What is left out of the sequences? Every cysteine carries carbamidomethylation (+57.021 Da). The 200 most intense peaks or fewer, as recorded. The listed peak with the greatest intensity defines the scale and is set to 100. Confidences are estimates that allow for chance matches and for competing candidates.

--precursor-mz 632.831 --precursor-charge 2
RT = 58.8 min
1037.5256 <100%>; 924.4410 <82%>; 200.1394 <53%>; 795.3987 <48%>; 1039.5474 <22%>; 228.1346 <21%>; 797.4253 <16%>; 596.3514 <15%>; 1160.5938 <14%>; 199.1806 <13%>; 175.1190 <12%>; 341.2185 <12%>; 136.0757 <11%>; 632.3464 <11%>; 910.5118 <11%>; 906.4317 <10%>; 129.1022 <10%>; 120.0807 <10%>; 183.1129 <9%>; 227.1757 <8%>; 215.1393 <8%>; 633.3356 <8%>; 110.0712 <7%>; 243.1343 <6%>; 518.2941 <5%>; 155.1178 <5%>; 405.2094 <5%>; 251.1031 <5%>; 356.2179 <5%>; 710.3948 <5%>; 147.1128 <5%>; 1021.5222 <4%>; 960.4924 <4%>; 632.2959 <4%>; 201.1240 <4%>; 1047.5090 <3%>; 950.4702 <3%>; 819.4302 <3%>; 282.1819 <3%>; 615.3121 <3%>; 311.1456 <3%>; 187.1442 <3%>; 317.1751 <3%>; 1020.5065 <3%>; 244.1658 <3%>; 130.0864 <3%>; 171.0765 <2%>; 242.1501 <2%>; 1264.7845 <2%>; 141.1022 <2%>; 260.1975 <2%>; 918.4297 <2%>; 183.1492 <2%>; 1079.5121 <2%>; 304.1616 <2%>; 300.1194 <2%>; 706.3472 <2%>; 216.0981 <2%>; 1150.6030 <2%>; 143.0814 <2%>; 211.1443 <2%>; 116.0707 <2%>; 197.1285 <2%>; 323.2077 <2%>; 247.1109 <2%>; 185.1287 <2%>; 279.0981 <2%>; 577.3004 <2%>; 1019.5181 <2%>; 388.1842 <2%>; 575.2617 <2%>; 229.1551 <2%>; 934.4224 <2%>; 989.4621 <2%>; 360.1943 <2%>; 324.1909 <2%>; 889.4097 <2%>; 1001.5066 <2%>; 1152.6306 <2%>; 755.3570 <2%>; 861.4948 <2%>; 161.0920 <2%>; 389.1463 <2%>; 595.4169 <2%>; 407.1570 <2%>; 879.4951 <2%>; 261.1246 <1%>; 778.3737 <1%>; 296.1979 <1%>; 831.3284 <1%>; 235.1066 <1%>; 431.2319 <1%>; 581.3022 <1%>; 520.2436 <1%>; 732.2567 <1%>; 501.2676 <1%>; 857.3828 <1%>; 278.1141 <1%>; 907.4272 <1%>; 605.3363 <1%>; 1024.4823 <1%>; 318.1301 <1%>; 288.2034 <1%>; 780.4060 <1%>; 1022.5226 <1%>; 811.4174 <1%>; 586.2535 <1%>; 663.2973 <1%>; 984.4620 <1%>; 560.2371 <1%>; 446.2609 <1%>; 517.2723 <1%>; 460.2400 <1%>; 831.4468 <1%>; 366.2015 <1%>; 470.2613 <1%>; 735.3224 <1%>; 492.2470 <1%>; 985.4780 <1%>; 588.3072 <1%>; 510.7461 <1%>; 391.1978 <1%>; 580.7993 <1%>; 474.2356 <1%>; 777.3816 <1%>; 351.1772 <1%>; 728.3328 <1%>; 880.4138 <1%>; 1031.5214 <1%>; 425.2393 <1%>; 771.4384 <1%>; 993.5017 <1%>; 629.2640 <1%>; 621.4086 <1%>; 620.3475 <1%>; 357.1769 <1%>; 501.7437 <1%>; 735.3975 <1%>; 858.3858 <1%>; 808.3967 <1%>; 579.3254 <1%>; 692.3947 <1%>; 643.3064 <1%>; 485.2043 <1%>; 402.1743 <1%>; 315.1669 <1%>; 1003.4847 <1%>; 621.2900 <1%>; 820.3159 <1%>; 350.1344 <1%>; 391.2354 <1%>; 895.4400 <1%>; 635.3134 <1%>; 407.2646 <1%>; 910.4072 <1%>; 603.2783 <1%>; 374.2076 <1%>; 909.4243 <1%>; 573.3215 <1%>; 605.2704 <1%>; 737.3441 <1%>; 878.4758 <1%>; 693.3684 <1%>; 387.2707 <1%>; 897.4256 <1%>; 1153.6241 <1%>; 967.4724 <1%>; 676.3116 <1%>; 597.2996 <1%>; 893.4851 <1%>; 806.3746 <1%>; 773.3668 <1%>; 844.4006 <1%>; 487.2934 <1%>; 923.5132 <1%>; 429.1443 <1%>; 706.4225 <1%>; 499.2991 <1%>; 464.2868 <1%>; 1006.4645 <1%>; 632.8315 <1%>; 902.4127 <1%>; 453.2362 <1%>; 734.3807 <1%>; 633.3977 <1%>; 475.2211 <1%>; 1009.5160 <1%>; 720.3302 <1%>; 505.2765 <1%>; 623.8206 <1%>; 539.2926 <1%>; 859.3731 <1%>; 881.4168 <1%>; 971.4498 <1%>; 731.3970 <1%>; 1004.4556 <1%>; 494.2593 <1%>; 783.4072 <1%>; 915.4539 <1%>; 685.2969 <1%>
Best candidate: NLLEYNLTER
Reliability: 99%
Calculated mass: 1263.6459 Da
Share of listed intensity explained: 57%
Cleavages seen: 8 of 9
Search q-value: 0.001
Observed mass: 1263.647 Da
Order not shown by the fragments: Y5-N6
Assigned peaks: 175.12 is y1+, 304.16 is y2+, 405.21 is y3+, 518.29 is y4+, 795.40 is y6+, 924.44 is y7+, 1037.53 is y8+, 1150.60 is y9+, 228.13 is b2+, 341.22 is b3+, 470.26 is b4+, 388.18 is y3-NH3+, 501.27 is y4-NH3+, 777.38 is y6-H2O+, 778.37 is y6-NH3+, 906.43 is y7-H2O+, 1019.52 is y8-H2O+, 1020.51 is y8-NH3+, 323.21 is b3-H2O+, 324.19 is b3-NH3+, 453.24 is b4-NH3+, 615.31 is b5-H2O+, 200.14 is a2+, 623.82 is precursor-H2O++, 632.83 is precursor++, 187.14 is int LT-CO, 197.13 is int LT-H2O, 199.18 is int LL-CO, 215.14 is int LT, 227.18 is int LL, 243.13 is int LE, 278.11 is int YN, 356.22 is int LLE, 389.15 is int EYN-H2O, 391.20 is int YNL, 407.16 is int EYN, 492.25 is int YNLT, 520.24 is int LEYN, 136.08 is imm. Y, 907.43 is y7-H2O+ isotope
Another precursor seems to contribute: HAESFGVEFLK/2 at m/z 632.32, with 147.11 is y1+, 260.20 is y2+, 407.26 is y3+, 629.26 is b6+, 692.39 is y6+, 728.33 is b7+, 857.38 is b8+

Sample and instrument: enzyme=trypsin. The instrument in this experiment was Orbitrap Exploris 480.